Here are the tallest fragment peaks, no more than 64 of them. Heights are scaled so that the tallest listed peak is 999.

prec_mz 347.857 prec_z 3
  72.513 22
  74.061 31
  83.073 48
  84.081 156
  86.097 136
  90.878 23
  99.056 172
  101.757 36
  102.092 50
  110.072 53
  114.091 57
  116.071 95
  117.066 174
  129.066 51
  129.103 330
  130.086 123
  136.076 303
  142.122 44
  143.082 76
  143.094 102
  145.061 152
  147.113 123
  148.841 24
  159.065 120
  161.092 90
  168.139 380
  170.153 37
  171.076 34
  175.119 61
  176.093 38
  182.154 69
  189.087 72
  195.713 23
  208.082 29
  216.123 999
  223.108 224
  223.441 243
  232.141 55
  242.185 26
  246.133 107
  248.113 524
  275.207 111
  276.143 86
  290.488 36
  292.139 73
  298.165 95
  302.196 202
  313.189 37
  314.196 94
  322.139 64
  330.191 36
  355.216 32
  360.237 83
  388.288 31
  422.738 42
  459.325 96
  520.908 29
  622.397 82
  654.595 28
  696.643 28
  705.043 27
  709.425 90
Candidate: GSSTSYAIKK, probability 99%
Formula: C45H76N12O16; Intensity explained: 29%; Bonds covered: 7 of 9; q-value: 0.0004; Protein: Small ribosomal subunit protein uS7 (RPS5, P26783); Observed mass: 1040.549 Da; Residues the ladder does not order: G1-S2, S3-T4
Annotated peaks:
  72.513 22 = unassigned
  74.061 31 = y1^2+
  83.073 48 = unassigned
  84.081 156 = imm(K-NH3)
  86.097 136 = imm(L/I)
  90.878 23 = unassigned
  99.056 172 = unassigned
  101.757 36 = unassigned
  102.092 50 = unassigned
  110.072 53 = unassigned
  114.091 57 = unassigned
  116.071 95 = unassigned
  117.066 174 = a2
  129.066 51 = unassigned
  129.103 330 = y1-H2O
  130.086 123 = y1-NH3
  136.076 303 = imm(Y)
  142.122 44 = unassigned
  143.082 76 = unassigned
  143.094 102 = unassigned
  145.061 152 = b2
  147.113 123 = y1
  148.841 24 = unassigned
  159.065 120 = unassigned
  161.092 90 = unassigned
  168.139 380 = unassigned
  170.153 37 = unassigned
  171.076 34 = unassigned
  175.119 61 = unassigned
  176.093 38 = unassigned
  182.154 69 = unassigned
  189.087 72 = unassigned
  195.713 23 = unassigned
  208.082 29 = unassigned
  216.123 999 = unassigned
  223.108 224 = unassigned
  223.441 243 = unassigned
  232.141 55 = unassigned
  242.185 26 = unassigned
  246.133 107 = unassigned
  248.113 524 = unassigned
  275.207 111 = y2
  276.143 86 = unassigned
  290.488 36 = unassigned
  292.139 73 = unassigned
  298.165 95 = unassigned
  302.196 202 = unassigned
  313.189 37 = unassigned
  314.196 94 = unassigned
  322.139 64 = internal SYA
  330.191 36 = unassigned
  355.216 32 = y6^2+
  360.237 83 = unassigned
  388.288 31 = y3
  422.738 42 = unassigned
  459.325 96 = y4
  520.908 29 = unassigned
  622.397 82 = y5
  654.595 28 = unassigned
  696.643 28 = unassigned
  705.043 27 = unassigned
  709.425 90 = y6

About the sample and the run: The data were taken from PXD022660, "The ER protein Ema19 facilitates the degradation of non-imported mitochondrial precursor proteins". Organisms in this study: Chlamydomonas reinhardtii and Saccharomyces cerevisiae. The sample: material: cell lysate; medium: full medium with 2% glucose; extract: GFP-Trap co-immunoprecipitation, on-bead tryptic digest. The proteins were cleaved with trypsin. Note that the instrument was Q Exactive HF. The peak lists were processed by MaxQuant, which moves fragments of known charge to their 1+ m/z.